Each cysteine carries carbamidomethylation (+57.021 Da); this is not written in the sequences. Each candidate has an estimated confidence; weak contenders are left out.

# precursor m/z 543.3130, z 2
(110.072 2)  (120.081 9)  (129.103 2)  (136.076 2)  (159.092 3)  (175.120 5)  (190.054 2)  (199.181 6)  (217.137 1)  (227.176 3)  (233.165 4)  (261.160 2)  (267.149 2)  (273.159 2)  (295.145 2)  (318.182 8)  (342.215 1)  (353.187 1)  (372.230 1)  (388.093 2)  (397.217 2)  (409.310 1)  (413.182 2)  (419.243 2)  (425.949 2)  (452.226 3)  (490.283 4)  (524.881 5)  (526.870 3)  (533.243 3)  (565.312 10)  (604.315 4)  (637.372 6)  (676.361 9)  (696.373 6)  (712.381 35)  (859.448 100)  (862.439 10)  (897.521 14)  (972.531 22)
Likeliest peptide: ILFFINYR (confidence 99%)
Mods: none; Precursor error: +4.1 ppm; Protein match: Putative RSC6/BAF60A-like with A SWIB domain, related protein (BN1205_003770, A0A125YTM0); Position in protein: 317-324; Species: Toxoplasma gondii
Fragment assignments: 120.08 immonium F, 136.08 immonium Y, 175.12 y1, 199.18 a2, 227.18 b2, 233.17 int(LF-CO), 261.16 int(LF), 267.15 int(FF-CO), 295.15 int(FF), 452.23 y3, 565.31 y4, 712.38 y5, 859.45 y6, 972.53 y7

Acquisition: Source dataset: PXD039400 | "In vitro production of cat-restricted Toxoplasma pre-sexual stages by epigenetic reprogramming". Species listed for the study: Homo sapiens and Toxoplasma gondii RH. Experimental condition: strain: RH AP2XII-1 mAID / AP2XI-2 mAID; material: infected human foreskin fibroblast cells; genotype: AP2XII-1 and AP2XI-2 conditional double knockdown (auxin-inducible degron); treatment: indole-3-acetic acid (AP2 depletion); time: 48 h; medium: DMEM with 10% fetal bovine serum. The digesting enzyme was trypsin. Run on Q Exactive HF.